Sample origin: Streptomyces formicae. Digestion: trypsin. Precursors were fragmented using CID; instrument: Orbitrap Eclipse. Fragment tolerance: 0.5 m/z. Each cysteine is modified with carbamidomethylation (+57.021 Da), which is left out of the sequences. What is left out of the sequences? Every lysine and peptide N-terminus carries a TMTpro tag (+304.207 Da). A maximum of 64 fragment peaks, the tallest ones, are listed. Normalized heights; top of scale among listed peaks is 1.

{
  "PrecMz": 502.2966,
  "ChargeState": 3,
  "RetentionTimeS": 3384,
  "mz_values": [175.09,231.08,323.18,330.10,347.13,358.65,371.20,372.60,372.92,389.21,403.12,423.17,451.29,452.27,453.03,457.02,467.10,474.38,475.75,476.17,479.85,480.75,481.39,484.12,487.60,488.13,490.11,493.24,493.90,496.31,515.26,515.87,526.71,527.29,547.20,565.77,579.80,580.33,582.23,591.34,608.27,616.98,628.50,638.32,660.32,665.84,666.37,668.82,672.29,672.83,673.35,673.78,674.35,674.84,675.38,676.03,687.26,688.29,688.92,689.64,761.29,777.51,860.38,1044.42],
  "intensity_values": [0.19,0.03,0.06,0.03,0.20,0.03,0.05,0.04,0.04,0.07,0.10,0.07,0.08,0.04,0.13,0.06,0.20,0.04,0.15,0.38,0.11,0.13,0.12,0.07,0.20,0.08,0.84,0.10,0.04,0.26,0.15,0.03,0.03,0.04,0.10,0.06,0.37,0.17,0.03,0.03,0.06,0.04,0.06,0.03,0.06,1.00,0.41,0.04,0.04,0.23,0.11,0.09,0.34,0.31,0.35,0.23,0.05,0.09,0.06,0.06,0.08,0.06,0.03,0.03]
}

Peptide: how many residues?
The peptide has 11 residues.

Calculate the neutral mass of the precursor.
The calculation (m/z − 1.00728) × 3 returns 1503.868 Da.

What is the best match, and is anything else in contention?
  RAIVTLAEGDR, 99%

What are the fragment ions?
- 665.84: b10++
- 476.17: y4
- 579.80: b8++
- 496.31: precursor-H2O+++
- 487.60: y9++
- 347.13: y3
- 175.09: y1
- 515.26: b7++ or b2-NH3
- 479.85: b6++
- 547.20: y5
- 761.29: y7
- 423.17: b5++
- 608.27: b9++
- 660.32: y6
- 323.18: b3++
- 860.38: y8
- 1044.42: y10
- 330.10: y3-NH3